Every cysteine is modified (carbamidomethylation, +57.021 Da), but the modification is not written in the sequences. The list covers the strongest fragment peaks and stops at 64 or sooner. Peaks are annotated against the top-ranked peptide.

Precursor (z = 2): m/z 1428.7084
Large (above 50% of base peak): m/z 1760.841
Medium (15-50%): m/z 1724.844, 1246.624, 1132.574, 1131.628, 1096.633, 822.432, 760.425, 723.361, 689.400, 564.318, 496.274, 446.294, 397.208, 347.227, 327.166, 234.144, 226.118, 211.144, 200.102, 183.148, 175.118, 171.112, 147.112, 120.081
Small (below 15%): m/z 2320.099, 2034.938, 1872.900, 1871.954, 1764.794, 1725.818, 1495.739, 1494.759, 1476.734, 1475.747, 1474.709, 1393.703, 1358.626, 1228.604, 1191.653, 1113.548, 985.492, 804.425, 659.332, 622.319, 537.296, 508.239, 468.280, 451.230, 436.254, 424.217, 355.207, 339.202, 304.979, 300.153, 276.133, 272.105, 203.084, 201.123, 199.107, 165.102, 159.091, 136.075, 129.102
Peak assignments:
147.112,y1 +K
234.144,y2 +S
347.227,y3 +L
446.294,y4 +V
689.400,y6 +GW
760.425,y7 +A
1131.628,y11
1246.624,y12 +D
1393.703,y13 +F
1494.759,y14 +T
1724.844,y16 +TE
1871.954,y17 +F
2320.099,y21
199.107,b2 +TP
327.166,b3 +Q
424.217,b4 +P
537.296,b5 +I
723.361,b7 +GE
822.432,b8 +V
985.492,b9 +Y
1132.574,b10 +F
1725.818,b15
129.102,y1-H2O
1476.734,y14-H2O
804.425,b8-H2O
171.112,a2
183.148,internal PI-CO
201.123,internal LS
211.144,internal PI
226.118,internal PQ
300.153,internal IGE
339.202,internal QPI
397.208,internal PIGE
436.254,internal PQPI
496.274,internal PIGEV
622.319,internal PQPIGE
120.081,immonium F
136.075,immonium Y
159.091,immonium W
Proposed peptides:
  TPQPIGEVYFTETFDSGNLAGWVLSK (99%)
Modifications: none; Elemental formula: C132H194N30O41; Calculated mass: 2855.4018 Da; Explained intensity: 62%; Bond coverage: 18 of 25; From protein: Calmegin (Clgn, P52194); Protein positions: 53-78; Taxon: Mus musculus; Observed mass: 2855.402 Da; Order taken from the database: T1-P2, G6-E7, T11-E12, S16-L19, G21-W22

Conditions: Taxon: Mus musculus. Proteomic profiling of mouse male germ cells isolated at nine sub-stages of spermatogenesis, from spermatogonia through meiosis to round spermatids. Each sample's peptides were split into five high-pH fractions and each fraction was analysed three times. Experimental condition: material: male germ cells; fraction: fraction 4. Proteolysis was carried out with trypsin. Spectra were acquired by HCD fragmentation; the instrument was Q Exactive HF.